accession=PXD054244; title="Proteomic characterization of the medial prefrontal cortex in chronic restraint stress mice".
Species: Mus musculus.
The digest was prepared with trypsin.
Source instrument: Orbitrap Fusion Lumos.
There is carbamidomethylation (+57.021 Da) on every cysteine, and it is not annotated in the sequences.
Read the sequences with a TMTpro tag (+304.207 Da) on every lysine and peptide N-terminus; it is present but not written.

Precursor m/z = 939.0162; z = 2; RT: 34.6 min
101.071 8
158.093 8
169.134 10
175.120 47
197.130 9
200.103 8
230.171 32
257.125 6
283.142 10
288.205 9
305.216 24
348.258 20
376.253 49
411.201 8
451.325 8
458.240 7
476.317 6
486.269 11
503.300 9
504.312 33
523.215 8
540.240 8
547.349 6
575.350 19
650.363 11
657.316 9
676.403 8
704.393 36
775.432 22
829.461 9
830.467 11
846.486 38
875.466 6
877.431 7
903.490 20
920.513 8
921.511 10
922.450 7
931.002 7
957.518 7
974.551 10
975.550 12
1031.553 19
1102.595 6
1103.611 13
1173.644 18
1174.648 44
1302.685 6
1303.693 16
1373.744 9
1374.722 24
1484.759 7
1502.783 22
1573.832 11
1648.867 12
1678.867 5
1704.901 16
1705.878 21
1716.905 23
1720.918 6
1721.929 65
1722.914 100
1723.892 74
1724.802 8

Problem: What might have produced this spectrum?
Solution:
* AQAEAQQPVFNTLR (very strong)

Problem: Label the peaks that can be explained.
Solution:
- 101.071: Q immonium
- 158.093: y1-NH3
- 169.134: int. PV-CO
- 175.120: y1
- 197.130: int. PV
- 200.103: int. QA
- 257.125: int. QQ
- 288.205: y2
- 305.216: tag ion
- 348.258: a1
- 376.253: b1
- 458.240: int. PVFN
- 476.317: a2
- 486.269: y4-NH3
- 503.300: y4
- 504.312: b2
- 547.349: a3
- 575.350: b3
- 650.363: y5
- 704.393: b4
- 775.432: b5
- 829.461: y7-NH3
- 846.486: y7
- 903.490: b6
- 957.518: y8-NH3
- 974.551: y8
- 975.550: y8 isotope
- 1031.553: b7
- 1102.595: y9
- 1173.644: y10
- 1302.685: y11
- 1484.759: y13-NH3

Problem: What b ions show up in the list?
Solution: b1, b2, b3, b4, b5, b6 and b7.